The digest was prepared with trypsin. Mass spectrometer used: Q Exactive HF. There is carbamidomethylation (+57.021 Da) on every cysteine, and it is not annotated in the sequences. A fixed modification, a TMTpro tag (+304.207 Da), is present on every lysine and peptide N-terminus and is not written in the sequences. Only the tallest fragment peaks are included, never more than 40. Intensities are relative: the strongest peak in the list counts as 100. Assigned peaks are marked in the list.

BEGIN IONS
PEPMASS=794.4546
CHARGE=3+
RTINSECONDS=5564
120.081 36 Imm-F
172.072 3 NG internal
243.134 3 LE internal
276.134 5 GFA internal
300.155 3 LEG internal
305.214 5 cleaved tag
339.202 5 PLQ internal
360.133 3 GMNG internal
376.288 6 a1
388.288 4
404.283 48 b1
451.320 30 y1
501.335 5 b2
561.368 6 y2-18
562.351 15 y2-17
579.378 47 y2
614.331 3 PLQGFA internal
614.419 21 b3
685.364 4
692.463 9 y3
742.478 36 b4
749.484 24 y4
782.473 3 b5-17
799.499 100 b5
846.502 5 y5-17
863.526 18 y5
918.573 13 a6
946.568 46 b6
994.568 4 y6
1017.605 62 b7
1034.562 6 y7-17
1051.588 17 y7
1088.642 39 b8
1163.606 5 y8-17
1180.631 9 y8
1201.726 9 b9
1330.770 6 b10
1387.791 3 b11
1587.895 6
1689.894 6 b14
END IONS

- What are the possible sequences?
  VPLQGFAALEGMNGIQK [99%]

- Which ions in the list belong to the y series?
  y1, y2, y3, y4, y5, y6, y7 and y8.

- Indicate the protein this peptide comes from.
  E3 ubiquitin-protein ligase HUWE1 (Huwe1, P51593), residues 4386 to 4402; it is shared, with other genes numbering 1.

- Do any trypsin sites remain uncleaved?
  It has none.

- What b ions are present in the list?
  b1, b2, b3, b4, b5, b6, b7, b8, b9, b10, b11 and b14.